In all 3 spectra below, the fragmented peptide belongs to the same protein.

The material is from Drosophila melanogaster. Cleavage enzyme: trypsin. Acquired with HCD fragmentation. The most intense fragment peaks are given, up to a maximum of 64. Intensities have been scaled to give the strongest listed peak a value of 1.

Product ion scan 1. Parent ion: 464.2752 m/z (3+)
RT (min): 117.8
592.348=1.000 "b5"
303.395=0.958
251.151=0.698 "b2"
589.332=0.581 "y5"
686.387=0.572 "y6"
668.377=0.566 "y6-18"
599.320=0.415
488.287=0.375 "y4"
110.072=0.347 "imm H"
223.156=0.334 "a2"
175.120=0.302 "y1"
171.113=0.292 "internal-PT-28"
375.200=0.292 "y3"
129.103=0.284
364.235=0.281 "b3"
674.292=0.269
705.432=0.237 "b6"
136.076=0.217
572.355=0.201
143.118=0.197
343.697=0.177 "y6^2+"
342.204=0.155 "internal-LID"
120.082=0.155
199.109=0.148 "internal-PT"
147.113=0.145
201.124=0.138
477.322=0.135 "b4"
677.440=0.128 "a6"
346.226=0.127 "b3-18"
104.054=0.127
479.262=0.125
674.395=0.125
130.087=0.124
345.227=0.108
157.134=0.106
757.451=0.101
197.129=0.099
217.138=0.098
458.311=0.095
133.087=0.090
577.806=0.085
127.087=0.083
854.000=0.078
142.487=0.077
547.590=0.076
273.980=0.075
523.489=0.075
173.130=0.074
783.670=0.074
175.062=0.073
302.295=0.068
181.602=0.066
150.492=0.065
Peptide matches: {"HILIDLPTLAER": "99%"}

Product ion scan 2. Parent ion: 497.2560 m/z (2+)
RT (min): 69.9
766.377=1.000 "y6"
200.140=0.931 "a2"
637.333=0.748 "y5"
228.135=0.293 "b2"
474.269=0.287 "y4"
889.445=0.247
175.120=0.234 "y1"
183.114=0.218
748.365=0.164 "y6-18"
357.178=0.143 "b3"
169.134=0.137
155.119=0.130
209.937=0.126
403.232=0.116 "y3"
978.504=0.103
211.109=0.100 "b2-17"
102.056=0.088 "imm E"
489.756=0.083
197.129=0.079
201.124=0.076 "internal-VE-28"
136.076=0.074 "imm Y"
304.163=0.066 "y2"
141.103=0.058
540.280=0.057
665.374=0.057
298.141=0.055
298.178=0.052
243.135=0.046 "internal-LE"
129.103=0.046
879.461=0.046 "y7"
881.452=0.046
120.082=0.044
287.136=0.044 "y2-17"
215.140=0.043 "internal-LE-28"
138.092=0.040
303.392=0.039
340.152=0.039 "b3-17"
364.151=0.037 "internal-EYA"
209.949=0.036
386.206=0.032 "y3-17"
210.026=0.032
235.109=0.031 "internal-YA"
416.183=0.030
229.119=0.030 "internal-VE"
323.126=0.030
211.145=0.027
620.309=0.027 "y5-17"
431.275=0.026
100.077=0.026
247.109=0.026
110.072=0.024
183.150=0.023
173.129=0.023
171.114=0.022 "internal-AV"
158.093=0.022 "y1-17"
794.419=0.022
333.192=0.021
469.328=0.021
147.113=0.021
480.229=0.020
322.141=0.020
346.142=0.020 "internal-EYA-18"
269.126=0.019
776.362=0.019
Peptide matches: {"NLEYAVER": "99%"}

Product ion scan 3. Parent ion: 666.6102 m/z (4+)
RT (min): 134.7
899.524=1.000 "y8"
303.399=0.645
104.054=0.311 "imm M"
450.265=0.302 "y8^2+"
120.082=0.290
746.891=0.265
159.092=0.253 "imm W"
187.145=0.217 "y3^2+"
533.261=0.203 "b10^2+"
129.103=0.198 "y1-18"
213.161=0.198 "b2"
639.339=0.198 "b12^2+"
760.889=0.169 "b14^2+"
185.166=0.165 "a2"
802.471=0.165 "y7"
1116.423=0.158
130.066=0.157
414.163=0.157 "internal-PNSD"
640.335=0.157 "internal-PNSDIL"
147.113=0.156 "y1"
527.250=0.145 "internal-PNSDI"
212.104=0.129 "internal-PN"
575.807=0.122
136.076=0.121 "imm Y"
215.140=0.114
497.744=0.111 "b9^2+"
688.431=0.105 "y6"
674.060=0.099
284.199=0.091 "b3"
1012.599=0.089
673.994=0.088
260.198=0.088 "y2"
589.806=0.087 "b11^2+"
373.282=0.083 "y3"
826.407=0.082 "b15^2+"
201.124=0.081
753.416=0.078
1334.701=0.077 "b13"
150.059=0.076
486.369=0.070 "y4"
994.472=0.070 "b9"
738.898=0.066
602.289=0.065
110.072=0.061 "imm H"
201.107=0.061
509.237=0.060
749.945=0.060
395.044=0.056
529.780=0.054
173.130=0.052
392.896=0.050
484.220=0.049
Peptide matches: {"VIAYHESGHALVGWMLPNSDILLK": "99%"}

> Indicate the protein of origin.
EG:100G10.7 protein (Spg7, O76867).

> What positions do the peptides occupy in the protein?
HILIDLPTLAER (508-519), NLEYAVER (578-585), VIAYHESGHALVGWMLPNSDILLK (604-627).

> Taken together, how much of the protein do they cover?
Coverage: 44 of 819 residues, 5%.